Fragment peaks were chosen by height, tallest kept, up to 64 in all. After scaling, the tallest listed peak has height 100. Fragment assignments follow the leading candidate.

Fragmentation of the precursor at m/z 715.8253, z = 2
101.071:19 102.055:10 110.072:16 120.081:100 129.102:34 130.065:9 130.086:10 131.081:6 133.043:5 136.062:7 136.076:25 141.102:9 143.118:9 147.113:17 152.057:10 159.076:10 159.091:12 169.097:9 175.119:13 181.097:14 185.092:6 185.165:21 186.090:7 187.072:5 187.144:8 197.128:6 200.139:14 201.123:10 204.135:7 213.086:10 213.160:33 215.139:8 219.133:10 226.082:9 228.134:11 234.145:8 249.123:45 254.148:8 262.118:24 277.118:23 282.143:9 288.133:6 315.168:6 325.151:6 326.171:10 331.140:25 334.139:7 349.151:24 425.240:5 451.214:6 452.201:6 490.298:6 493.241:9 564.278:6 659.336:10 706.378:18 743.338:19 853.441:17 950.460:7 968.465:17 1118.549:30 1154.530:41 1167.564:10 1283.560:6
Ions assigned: 175.119 [y1]; 490.298 [y4]; 706.378 [y6]; 853.441 [y7]; 968.465 [y8]; 1154.530 [y10]; 277.118 [b2]; 334.139 [b3]; 950.460 [y8-H2O]; 249.123 [a2]; 102.055 [imm(E)]; 120.081 [imm(F)]
First choice: FEGEDFSETLTR
Reliability: 0.99
Modifications: none; Formula: C62H91N15O24; Precursor error: -0.1 ppm; Matched intensity: 33%; Bond coverage: 7 of 11; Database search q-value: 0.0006; Species: Mus musculus; Neutral mass: 1429.636 Da; Peptide ends: one end was not made by the enzyme; Order taken from the database: F1-E2, S7-E8, T9-T11

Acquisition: Species: Mus musculus. Experimental condition: strain: NOD; material: pancreatic islets. The protease here was trypsin. MS used: timsTOF. Peaks come from MaxQuant's processed lists, in which most multiply charged fragments are given as 1+.